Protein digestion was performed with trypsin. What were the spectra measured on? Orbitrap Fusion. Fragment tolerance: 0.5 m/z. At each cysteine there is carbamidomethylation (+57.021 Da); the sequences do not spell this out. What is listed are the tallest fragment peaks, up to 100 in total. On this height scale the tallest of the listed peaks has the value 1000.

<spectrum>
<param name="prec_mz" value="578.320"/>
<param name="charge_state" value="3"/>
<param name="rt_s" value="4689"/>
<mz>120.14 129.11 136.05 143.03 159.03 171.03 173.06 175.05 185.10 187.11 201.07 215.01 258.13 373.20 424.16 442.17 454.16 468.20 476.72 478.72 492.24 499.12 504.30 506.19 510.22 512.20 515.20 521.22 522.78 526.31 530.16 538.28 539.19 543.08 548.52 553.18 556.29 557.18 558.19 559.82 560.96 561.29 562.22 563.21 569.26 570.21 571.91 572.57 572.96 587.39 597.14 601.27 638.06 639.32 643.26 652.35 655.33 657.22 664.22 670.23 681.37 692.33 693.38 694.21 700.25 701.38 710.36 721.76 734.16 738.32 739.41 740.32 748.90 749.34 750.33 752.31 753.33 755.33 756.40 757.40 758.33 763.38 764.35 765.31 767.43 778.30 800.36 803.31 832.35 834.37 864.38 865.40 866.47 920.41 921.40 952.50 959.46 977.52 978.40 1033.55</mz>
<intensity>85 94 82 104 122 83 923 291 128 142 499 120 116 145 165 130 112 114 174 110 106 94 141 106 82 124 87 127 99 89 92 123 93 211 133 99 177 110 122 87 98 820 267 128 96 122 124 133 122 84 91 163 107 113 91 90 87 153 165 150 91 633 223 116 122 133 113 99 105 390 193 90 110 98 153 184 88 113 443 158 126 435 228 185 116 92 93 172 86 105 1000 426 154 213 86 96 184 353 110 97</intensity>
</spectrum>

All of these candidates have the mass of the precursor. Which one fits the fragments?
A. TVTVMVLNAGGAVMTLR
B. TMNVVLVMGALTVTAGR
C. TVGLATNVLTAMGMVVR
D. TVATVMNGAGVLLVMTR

Candidate C, TVGLATNVLTAMGMVVR.

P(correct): 99%
Fragment ions: {"a2": 173.06, "y1": 175.05, "b2": 201.07, "b3": 258.13, "y3": 373.20, "b5": 442.17, "y4": 504.30, "y5": 561.29, "y5+i": 562.22, "b7-H2O": 639.32, "y6": 692.33, "y6+i": 693.38, "y14(2+)": 738.32, "b8": 756.40, "b8+i": 757.40, "y7": 763.38, "y7+i": 764.35, "y8": 864.38, "y8+i": 865.40, "y9": 977.52, "y9+i": 978.40}